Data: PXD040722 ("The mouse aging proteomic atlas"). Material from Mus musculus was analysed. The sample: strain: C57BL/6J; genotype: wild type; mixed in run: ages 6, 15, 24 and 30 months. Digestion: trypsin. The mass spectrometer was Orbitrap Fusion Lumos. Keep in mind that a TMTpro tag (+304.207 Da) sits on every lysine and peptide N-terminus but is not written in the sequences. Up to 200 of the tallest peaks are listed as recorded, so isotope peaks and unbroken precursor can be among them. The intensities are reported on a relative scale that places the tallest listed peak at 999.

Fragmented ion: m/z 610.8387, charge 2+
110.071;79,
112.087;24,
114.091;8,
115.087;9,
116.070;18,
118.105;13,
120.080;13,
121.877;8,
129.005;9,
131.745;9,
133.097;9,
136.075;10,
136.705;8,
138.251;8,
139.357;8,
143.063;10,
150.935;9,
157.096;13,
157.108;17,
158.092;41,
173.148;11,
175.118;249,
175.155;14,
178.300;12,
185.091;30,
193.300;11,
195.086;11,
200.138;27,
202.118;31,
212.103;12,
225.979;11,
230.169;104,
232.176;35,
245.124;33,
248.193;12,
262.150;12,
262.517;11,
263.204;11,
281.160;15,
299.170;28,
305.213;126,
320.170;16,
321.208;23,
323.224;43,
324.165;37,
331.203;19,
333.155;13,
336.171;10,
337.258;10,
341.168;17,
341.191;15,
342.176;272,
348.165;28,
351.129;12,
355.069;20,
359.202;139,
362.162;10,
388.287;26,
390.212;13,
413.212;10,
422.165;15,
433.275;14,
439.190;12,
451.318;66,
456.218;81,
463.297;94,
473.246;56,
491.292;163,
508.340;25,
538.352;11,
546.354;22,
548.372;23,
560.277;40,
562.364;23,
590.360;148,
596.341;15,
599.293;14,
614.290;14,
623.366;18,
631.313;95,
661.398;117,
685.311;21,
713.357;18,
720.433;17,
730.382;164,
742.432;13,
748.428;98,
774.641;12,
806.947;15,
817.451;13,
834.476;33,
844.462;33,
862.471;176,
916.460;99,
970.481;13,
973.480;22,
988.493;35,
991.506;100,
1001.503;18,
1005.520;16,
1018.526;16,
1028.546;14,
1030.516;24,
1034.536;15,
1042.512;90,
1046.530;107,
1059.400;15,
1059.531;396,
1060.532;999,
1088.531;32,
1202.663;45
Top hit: WVASNPSR
Confidence: high
Modified residues: only the fixed ones; Molecular formula: C48[13C]7H86N14[15N]2O15; Monoisotopic mass: 1219.6634 Da; Explained intensity: 41%; Bond coverage: 7 of 7; Neutral mass: 1219.663 Da
Marked peaks:
* 342.18 = y3-NH3
* 175.12 = y1
* 862.47 = b5
* 730.38 = y7
* 491.29 = b1
* 590.36 = b2
* 359.20 = y3
* 305.21 = cleaved tag
* 661.40 = b3
* 748.43 = b4
* 631.31 = y6
* 463.30 = a1
* 456.22 = y4-NH3
* 473.25 = y4
* 158.09 = y1-NH3
* 560.28 = y5
* 834.48 = a5
* 245.12 = y2-NH3
* 844.46 = b5-H2O
* 112.09 = imm R-NH3
* 562.36 = a2
* 713.36 = y7-NH3
* 720.43 = a4
* 157.11 = y1-H2O
* 341.19 = y3-H2O
* 614.29 = y6-NH3
* 1028.55 = b7-H2O
* 262.15 = y2